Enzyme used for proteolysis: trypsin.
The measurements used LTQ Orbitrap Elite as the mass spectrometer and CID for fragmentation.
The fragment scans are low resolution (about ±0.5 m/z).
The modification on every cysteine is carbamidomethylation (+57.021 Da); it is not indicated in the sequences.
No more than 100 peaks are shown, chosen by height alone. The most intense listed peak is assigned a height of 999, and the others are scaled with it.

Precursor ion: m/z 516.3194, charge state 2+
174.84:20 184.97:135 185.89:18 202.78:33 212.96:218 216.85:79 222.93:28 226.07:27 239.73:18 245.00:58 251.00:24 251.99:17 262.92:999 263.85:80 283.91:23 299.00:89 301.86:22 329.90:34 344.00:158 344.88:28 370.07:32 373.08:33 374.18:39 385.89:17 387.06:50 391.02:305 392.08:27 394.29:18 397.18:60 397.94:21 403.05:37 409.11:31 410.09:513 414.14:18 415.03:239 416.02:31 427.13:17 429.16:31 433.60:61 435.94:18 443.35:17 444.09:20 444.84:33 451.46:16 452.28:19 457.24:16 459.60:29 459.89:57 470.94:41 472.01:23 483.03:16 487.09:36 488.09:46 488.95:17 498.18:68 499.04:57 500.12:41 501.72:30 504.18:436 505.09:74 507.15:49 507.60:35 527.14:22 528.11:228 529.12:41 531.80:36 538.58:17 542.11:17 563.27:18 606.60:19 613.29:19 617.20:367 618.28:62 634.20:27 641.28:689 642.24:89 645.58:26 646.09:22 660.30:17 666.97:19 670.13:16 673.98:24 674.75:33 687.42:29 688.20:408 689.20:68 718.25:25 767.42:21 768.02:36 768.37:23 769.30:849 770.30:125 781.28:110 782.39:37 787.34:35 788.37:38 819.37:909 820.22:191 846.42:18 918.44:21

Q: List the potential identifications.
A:
1. IVMAIIKPF: 99%

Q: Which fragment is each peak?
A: a2 (184.97), b2 (212.96), y2 (262.92), b3 (344.00), y3-H2O (373.08), a4 (387.06), y3 (391.02), y3 13C (392.08), y7++ (410.09), b4 (415.03), b4 13C (416.02), y4-NH3 (487.09), y4 (504.18), y4 13C (505.09), b5 (528.11), b5 13C (529.12), y5 (617.20), y5 13C (618.28), b6 (641.28), b6 13C (642.24), y6 (688.20), y6 13C (689.20), b7 (769.30), b7 13C (770.30), y7 (819.37), y7 13C (820.22), y8 (918.44)

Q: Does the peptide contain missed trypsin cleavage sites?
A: No.

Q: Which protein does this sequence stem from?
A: Nitrogen regulatory protein P-II (BA011_18835, A0A1B1CCW9, Rhizobium leguminosarum), residues 7 to 15 (shared; other genes: 3).

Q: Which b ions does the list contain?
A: b2, b3, b4, b5, b6 and b7.

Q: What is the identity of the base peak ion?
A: m/z 262.92 is identified as y2, representing the last 2 residues (PF), charge 1+.